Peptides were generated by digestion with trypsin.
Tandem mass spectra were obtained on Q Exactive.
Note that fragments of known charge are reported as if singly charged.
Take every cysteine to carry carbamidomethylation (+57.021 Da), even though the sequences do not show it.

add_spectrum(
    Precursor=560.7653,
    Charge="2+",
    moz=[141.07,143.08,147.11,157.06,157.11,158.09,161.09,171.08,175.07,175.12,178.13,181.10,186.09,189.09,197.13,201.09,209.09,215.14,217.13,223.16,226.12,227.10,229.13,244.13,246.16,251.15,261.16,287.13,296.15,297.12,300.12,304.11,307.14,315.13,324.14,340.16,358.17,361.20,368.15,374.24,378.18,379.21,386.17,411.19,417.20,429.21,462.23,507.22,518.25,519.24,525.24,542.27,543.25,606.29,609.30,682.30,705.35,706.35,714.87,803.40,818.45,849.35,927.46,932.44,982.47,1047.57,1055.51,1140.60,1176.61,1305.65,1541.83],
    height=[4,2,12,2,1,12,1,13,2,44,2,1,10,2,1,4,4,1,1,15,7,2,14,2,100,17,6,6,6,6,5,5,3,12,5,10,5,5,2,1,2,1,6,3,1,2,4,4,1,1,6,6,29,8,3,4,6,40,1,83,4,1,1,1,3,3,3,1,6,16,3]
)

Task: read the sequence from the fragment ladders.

Precursor m/z = 560.7653, charge = 2+, neutral mass = 1119.516 Da.

y series, read from the C-terminus, beginning at water plus a proton (19.018):
y1 175.12: +156.10 = R
y2 246.16: +71.04 = A
y4 462.23: +216.07 = maybe D + T, or E + S; order not shown
y5 609.30: +147.07 = F
y6 706.35: +97.05 = P
y7 803.40: +97.05 = P
y8 932.44: +129.04 = E
From the final y ion to the full peptide (MH+): 188.08 = maybe S + T; order not shown

Together the steps give [gap 188.08]EPPF[gap 216.07]AR, with each open stretch written as its mass.

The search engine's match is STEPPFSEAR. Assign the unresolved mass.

188.08 = ST (calculated 188.080)
216.07 = SE (calculated 216.075)
Calculated mass 1119.520 Da; observed 1119.516 Da.

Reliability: confident
Assignments:
y1-H2O+: 157.11
y1-NH3+: 158.09
a2+: 161.09
b2-H2O+: 171.08
y1+: 175.12
b2+: 189.09
EA internal: 201.09
EP-H2O internal: 209.09
EP internal: 227.10
y2-NH3+: 229.13
y2+: 246.16
y5-H2O++: 296.15
b3-H2O+: 300.12
y3-NH3+: 358.17
y4+: 462.23
y5+: 609.30
y6+: 706.35
y7+: 803.40
y8+: 932.44